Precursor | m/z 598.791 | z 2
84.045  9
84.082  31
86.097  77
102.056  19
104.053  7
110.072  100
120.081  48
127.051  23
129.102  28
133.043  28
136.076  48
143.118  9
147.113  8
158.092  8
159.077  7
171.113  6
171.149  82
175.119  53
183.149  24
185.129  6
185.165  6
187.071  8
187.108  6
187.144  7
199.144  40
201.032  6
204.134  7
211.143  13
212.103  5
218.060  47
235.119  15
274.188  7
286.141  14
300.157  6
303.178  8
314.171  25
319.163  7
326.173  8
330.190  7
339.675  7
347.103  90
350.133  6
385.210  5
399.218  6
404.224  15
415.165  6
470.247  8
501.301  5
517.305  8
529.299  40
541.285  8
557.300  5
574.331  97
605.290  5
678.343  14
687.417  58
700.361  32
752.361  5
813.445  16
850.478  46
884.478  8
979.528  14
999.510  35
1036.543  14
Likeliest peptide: C[+57.0215]GEYLGLTGAR
Confidence: almost certain
Could also be: n/a
Modifications: carbamidomethylation on C1
Molecular formula: C50H81N15O17S
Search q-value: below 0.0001
From protein: 3-hydroxyisobutyryl-CoA hydrolase (Pden_4481, A1BAK1)
Position in protein: 158-168
Residues the ladder does not order: G9-A10
Labelled peaks:
84.045  9 <imm E-H2O>
84.082  31 <?>
86.097  77 <imm L/I>
102.056  19 <imm E>
104.053  7 <?>
110.072  100 <?>
120.081  48 <?>
127.051  23 <?>
129.102  28 <?>
133.043  28 <a1>
136.076  48 <imm Y>
143.118  9 <int(LG-CO)>
147.113  8 <?>
158.092  8 <y1-NH3>
159.077  7 <int(TG)>
171.113  6 <int(LG)>
171.149  82 <?>
175.119  53 <y1>
183.149  24 <?>
185.129  6 <?>
185.165  6 <?>
187.071  8 <int(GE)>
187.108  6 <?>
187.144  7 <?>
199.144  40 <?>
201.032  6 <?>
204.134  7 <?>
211.143  13 <?>
212.103  5 <?>
218.060  47 <b2>
235.119  15 <?>
274.188  7 <?>
286.141  14 <?>
300.157  6 <?>
303.178  8 <y3>
314.171  25 <?>
319.163  7 <?>
326.173  8 <?>
330.190  7 <?>
339.675  7 <?>
347.103  90 <b3>
350.133  6 <int(GEY)>
385.210  5 <?>
399.218  6 <?>
404.224  15 <y4>
415.165  6 <?>
470.247  8 <?>
501.301  5 <?>
517.305  8 <y5>
529.299  40 <?>
541.285  8 <?>
557.300  5 <y6-NH3>
574.331  97 <y6>
605.290  5 <?>
678.343  14 <?>
687.417  58 <y7>
700.361  32 <?>
752.361  5 <?>
813.445  16 <?>
850.478  46 <y8>
884.478  8 <?>
979.528  14 <y9>
999.510  35 <?>
1036.543  14 <y10>

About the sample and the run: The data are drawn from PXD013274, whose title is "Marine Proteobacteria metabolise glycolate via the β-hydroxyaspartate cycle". The sample material stems from Paracoccus denitrificans PD1222. Mid-exponential cells in minimal medium with succinate or glycolate; SDS lysis with heat and sonication, TCEP reduction, iodoacetamide alkylation, SP3 cleanup, trypsin digestion, C18 desalting; LC-MS/MS on Q Exactive. Conditions of this sample: strain: PD1222; material: cells; time: mid-exponential phase; extract: SDS lysate, tryptic peptides (SP3). Enzymatic digestion was performed using trypsin. Instrument used: Q Exactive.